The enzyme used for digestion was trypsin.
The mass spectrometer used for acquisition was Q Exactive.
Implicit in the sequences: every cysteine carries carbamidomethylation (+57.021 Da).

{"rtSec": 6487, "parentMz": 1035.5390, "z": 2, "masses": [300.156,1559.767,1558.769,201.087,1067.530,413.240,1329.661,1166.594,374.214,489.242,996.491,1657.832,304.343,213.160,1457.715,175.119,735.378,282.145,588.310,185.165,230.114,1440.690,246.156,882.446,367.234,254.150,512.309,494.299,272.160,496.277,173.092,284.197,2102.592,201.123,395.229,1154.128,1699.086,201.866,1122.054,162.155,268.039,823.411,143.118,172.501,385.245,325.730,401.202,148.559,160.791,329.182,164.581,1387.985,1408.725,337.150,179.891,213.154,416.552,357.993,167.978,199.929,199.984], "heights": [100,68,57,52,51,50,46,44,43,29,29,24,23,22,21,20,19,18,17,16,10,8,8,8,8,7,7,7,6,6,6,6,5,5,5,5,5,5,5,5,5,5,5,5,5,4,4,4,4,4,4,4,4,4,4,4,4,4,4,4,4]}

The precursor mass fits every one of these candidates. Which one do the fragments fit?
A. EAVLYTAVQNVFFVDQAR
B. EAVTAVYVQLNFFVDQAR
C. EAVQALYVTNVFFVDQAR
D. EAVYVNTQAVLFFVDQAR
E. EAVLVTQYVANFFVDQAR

E, sequence EAVLVTQYVANFFVDQAR. For the b and y ions, the match counts are 11 for A, 11 for B, 9 for C, 9 for D and 18 for E.

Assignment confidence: 99%
Annotated peaks: [(300.156, "b3"), (1559.767, "y13 iso1"), (1558.769, "y13"), (201.087, "b2"), (1067.530, "y9"), (413.240, "b4"), (1329.661, "y11"), (1166.594, "y10"), (374.214, "y3"), (489.242, "y4"), (996.491, "y8"), (1657.832, "y14"), (213.160, "int VL"), (1457.715, "y12"), (175.119, "y1"), (735.378, "y6"), (282.145, "b3-18"), (588.310, "y5"), (185.165, "int VL-28"), (230.114, "int TQ"), (1440.690, "y12-17"), (246.156, "y2"), (882.446, "y7"), (512.309, "b5"), (494.299, "b5-18"), (272.160, "a3"), (173.092, "a2"), (284.197, "int AVL"), (201.123, "int VT"), (395.229, "b4-18"), (385.245, "a4"), (329.182, "int VTQ")]